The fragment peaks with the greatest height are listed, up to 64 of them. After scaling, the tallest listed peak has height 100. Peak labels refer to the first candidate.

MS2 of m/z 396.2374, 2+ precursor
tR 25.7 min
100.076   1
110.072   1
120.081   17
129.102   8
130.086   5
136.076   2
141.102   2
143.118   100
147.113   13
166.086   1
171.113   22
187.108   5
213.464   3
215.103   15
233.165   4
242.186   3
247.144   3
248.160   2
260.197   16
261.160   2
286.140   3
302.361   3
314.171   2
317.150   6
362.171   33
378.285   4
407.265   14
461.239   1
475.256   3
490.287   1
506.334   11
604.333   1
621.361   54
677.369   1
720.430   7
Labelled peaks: 147.11 (y1) | 260.20 (y2) | 407.27 (y3) | 506.33 (y4) | 621.36 (y5) | 720.43 (y6) | 171.11 (b2) | 286.14 (b3) | 129.10 (y1-H2O) | 130.09 (y1-NH3) | 242.19 (y2-H2O) | 604.33 (y5-NH3) | 143.12 (a2) | 187.11 (internal VD-CO) | 215.10 (internal VD) | 233.17 (internal FI-CO) | 247.14 (internal VF) | 261.16 (internal FI) | 314.17 (internal VDV) | 362.17 (internal DVF) | 461.24 (internal VDVF) | 475.26 (internal DVFI) | 120.08 (immonium F)
Plausible peptides:
- AVDVFIK (99%)
Formula: C38H62N8O10
Calculated monoisotopic mass: 790.4589 Da
Error: +1.7 ppm
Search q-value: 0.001
Protein match: Lipopolysaccharide assembly protein B (lapB, A0AAN5PF31)
Measured neutral mass: 790.460 Da
Stretches of unproven order: none

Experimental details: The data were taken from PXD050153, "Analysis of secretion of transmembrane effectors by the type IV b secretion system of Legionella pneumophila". The sample analysed here came from Legionella pneumophila. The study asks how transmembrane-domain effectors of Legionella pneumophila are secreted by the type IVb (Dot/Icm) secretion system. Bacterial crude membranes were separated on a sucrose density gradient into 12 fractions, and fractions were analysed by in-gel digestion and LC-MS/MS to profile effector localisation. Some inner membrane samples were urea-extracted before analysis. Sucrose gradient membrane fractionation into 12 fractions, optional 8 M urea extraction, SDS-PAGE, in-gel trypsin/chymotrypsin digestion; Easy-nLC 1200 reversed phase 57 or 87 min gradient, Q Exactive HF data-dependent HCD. The digest was prepared with trypsin. How were the ions fragmented? By HCD.